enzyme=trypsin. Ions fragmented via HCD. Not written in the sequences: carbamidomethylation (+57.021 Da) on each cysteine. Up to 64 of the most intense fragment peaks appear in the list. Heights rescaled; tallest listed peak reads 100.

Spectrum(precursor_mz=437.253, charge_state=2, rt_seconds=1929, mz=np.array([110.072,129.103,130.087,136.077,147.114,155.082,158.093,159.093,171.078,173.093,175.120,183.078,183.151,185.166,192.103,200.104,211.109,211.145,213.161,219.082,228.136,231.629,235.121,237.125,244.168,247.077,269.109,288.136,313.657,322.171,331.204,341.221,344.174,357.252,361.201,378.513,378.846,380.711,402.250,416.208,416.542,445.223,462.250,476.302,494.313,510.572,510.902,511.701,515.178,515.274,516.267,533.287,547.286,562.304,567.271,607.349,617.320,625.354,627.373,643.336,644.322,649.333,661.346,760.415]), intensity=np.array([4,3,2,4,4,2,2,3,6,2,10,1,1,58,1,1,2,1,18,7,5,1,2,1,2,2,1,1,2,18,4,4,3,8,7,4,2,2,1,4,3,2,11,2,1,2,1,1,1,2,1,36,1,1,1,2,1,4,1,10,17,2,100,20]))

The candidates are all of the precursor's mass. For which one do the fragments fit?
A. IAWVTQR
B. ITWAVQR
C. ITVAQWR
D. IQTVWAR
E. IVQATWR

Pick E, IVQATWR.

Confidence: near certain
Ions assigned:
155.082,int. AT-H2O
158.093,y1-NH3
159.093,immonium W
173.093,int. AT
175.120,y1
185.166,a2
200.104,int. QA
213.161,b2
228.136,int. VQ
288.136,int. TW
322.171,y5-H2O++
341.221,b3
344.174,y2-NH3
361.201,y2
380.711,y6++
445.223,y3-NH3
462.250,y3
515.274,y4-H2O
533.287,y4
643.336,y5-H2O
644.322,y5-NH3
661.346,y5
760.415,y6